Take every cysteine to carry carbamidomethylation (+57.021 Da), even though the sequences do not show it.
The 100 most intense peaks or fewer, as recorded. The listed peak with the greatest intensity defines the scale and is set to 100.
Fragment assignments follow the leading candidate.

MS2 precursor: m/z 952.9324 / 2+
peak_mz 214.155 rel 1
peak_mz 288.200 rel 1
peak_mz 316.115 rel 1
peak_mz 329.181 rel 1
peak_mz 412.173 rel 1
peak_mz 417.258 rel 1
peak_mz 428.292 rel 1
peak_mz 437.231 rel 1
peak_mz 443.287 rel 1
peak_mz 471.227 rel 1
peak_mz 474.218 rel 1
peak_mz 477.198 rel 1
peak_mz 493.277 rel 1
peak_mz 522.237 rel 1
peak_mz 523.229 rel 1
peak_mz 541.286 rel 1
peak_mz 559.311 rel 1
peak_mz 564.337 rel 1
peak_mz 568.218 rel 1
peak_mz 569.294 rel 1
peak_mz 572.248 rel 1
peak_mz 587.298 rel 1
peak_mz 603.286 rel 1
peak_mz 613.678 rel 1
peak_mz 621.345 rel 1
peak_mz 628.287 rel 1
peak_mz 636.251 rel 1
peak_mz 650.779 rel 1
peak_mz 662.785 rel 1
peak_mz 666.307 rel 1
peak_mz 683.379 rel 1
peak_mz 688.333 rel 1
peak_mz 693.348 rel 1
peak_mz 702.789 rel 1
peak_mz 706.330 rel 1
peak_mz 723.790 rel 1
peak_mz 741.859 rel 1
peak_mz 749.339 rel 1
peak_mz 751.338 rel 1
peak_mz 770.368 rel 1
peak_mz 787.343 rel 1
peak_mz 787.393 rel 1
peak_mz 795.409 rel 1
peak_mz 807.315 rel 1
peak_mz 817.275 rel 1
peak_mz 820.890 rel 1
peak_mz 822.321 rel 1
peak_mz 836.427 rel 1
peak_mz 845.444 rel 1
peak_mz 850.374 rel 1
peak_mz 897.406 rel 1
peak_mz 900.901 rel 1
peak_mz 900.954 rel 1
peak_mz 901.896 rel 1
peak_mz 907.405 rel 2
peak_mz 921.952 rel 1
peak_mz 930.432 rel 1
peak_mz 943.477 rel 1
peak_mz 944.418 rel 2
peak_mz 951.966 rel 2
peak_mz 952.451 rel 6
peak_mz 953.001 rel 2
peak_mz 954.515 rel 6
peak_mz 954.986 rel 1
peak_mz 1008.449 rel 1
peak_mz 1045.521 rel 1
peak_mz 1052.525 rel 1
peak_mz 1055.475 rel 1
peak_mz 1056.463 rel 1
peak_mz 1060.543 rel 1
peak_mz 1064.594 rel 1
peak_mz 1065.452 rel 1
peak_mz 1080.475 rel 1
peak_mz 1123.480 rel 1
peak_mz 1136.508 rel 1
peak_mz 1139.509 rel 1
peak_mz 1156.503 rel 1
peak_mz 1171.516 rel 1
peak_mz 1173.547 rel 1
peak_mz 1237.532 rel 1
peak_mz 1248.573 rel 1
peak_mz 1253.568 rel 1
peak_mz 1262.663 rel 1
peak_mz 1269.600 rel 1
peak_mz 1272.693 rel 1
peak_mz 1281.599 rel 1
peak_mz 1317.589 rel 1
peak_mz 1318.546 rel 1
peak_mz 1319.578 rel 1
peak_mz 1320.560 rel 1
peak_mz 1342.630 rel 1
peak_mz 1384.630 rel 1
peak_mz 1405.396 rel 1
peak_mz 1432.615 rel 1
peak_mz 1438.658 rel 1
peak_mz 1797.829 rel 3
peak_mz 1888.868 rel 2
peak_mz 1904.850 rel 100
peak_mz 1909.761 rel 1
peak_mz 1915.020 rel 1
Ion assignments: b4 (474.22), a5 (559.31), b5-H2O (569.29), b5 (587.30), y4 (636.25), y10-H2O++ (650.78), y5 (749.34), y6 (850.37), b7 (897.41), y7 (907.41), prec-NH3++ (944.42), y8 (1008.45), b9 (1055.48), b10-NH3 (1139.51), b10 (1156.50), y9 (1171.52), b11 (1269.60), y10 (1318.55), b12 (1384.63), prec (1904.85)
Leading candidate: K(+72.02)GTDIM(+15.99)YTGTLDCWR
Match probability: 0.40
Alternative assignments: another sequence or form (0.60)
Neutral mass: 1903.850 Da

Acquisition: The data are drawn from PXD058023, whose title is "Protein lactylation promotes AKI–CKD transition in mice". Species sampled: Mus musculus. Proteolysis: trypsin. The data come from timsTOF Pro. Fragment m/z values are singly charged equivalents where a charge could be assigned, and as recorded otherwise.